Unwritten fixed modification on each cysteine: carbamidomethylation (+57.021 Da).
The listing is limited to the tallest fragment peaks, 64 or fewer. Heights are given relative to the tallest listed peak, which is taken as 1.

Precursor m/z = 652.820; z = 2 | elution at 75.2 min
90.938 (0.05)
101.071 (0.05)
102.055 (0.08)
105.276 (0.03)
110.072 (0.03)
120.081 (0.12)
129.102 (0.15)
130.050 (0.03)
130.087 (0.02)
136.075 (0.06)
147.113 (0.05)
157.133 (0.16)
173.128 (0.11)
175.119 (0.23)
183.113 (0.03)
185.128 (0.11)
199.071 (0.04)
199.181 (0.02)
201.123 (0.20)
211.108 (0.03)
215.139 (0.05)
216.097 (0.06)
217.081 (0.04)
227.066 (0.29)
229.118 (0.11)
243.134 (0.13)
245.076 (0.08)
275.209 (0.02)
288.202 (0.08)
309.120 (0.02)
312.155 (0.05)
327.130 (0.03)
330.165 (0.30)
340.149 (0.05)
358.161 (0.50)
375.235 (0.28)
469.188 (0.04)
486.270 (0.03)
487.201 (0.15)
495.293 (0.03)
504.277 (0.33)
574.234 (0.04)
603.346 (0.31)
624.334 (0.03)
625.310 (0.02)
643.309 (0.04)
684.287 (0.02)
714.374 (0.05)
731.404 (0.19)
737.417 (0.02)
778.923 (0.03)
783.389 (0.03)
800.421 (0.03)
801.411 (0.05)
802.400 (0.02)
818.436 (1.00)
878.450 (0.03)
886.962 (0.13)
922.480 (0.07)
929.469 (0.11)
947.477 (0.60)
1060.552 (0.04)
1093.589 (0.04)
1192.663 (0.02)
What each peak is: 818.436 = y7; 947.477 = y8; 358.161 = b3; 504.277 = y4; 603.346 = y5; 330.165 = a3; 227.066 = b2-18; 375.235 = y3; 175.119 = y1; 201.123 = int. SL; 731.404 = y6; 487.201 = b4; 243.134 = int. LE; 929.469 = y8-18; 229.118 = int. DL; 173.128 = int. SL-28; 288.202 = y2; 102.055 = a1; 245.076 = b2; 216.097 = int. SQ; 714.374 = y6-17; 101.071 = imm Q; 215.139 = int. LE-28; 340.149 = b3-18; 801.411 = y7-17; 574.234 = b5; 469.188 = b4-18; 217.081 = a2; 1060.552 = y9; 130.050 = b1; 183.113 = int. SL-18; 800.421 = y7-18; 486.270 = y4-18; 684.287 = b6-18
Sequence: (ac)-SDLESQVESLR
Probability correct: 0.90
PTMs: acetylation on the N-terminus
Elemental formula: C53H89N15O23
Calculated mass: 1303.6256 Da
Explained intensity: 79%
Protein match: Keratin, type I cuticular Ha4 (KRT34, O76011)
Location: 174-184
Species: Homo sapiens
Precursor neutral mass: 1303.625 Da
Residues the ladder does not order: none

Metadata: The biological material was derived from Homo sapiens. Hair shafts from four body sites of subjects were analysed by label-free shotgun proteomics to test whether protein profiles and genetically variant peptides depend on anatomic site. The aim is forensic identification of individuals and of the site of origin of hair. The digesting enzyme was trypsin. Data were collected with HCD fragmentation on Q Exactive.